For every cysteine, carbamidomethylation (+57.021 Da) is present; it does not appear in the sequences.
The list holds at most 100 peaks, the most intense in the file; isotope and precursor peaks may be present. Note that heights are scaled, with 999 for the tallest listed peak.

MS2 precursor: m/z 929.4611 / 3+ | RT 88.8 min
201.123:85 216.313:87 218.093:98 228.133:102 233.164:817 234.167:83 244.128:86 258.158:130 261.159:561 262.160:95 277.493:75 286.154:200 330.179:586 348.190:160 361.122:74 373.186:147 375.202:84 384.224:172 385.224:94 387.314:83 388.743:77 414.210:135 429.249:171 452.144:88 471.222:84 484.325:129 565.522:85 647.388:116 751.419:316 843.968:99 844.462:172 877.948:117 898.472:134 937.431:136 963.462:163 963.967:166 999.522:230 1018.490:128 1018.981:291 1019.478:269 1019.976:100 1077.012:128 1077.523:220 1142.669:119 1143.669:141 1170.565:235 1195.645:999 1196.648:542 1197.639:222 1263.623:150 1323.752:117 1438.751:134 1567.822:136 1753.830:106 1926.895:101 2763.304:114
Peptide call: FLSVWVQ(deam)GDGEEDKPVTFTNVYVR
Chance of being right: 80%
Also possible: FLSVWVQGDGEEDKPVTFTNVYVR at M+1 (confidence 10%)
The extra dalton could be deamidation or an isotope peak.
Protein: Uncharacterized protein (NITMOv2_2395, A0A0K2GCX7)
Protein positions: 41-64
Annotation for the leading candidate:
  201.12 int LS
  233.16 a2
  234.17 a2 13C
  244.13 int DK
  258.16 int VW-CO
  261.16 b2
  262.16 b2 13C
  286.15 int VW
  330.18 b3-H2O
  348.19 b3
  373.19 int SVW
  385.22 int VWV
  429.25 b4-H2O
  751.42 y6
  898.47 y7
  963.46 y17 2+
  963.97 y17 2+ 13C
  999.52 y8
  1018.49 b18 2+
  1018.98 y18-H2O 2+
  1019.48 y18-H2O 2+ 13C
  1019.98 y18-H2O 2+ 13C2
  1077.52 y19 2+
  1170.57 y20 2+
  1195.65 y10
  1196.65 y10 13C
  1263.62 y22 2+
  1323.75 y11
  1438.75 y12
  1567.82 y13

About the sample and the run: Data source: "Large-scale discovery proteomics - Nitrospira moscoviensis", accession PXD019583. Source species: Nitrospira moscoviensis. Sample details: run type: fraction series; strain: M-1; genome: NZ_CP011801.1; material: cells; medium: NOB mineral salts medium with nitrite; setting: membrane bioreactor, steady state; extract: soluble protein fraction, high pH reversed-phase fractionated; fraction: high pH fraction 7. Digested with trypsin. Data were collected on Q Exactive.